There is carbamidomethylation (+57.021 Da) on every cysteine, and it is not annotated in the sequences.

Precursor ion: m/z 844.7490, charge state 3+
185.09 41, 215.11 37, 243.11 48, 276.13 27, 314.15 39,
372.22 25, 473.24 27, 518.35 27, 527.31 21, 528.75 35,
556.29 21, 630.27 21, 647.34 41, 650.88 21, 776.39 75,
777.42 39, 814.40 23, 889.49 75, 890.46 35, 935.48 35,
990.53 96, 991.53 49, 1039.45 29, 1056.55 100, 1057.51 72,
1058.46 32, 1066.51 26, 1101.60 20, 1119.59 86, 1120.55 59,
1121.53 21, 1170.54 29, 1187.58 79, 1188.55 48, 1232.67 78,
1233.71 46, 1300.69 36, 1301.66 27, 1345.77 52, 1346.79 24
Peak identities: {"y2 +EK": 276.13, "y4 +LE": 518.35, "y5 +E": 647.34, "y6 +E": 776.39, "y7 +I": 889.49, "y8 +T": 990.53, "y9 +E": 1119.59, "y10 +L": 1232.67, "y11 +L": 1345.77, "b2 +IA": 185.09, "b3 +E": 314.15, "b5 +LE": 556.29, "b7 +EE": 814.40, "b9 +NQ": 1056.55, "b10 +M": 1187.58, "b11 +L": 1300.69, "b11++": 650.88, "y5-NH3": 630.27, "b9-NH3": 1039.45, "b10-NH3": 1170.54, "y6 M+1": 777.42, "y7 M+1": 890.46, "y8 M+1": 991.53, "b9 M+1": 1057.51, "y9 M+1": 1120.55, "b10 M+1": 1188.55, "y10 M+1": 1233.71, "b11 M+1": 1301.66, "y11 M+1": 1346.79}
Assignment: IAELEEENQMLLETIEELEEK - confident
PTMs: none
Chemical formula: C108H178N24O43S
Precursor error: +2.0 ppm
Intensity explained: 81%
Bond coverage: 14 of 20
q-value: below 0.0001
From protein: Uncharacterized protein (Nmar_0377, A9A574)
Measured neutral mass: 2531.225 Da
Residues whose order the peaks leave open: I1-A2, L4-E5, N8-Q9, L18-E19, E20-K21

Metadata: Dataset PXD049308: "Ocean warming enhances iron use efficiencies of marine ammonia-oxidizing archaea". The material is from Nitrosopumilus maritimus SCM1. The sample: strain: SCM1; material: whole cells; medium: trace metal clean medium with 1 mM ammonia. Cleavage enzyme: trypsin. Mass spectrometer: Orbitrap Fusion. Fragment m/z values are accurate only to about 0.5.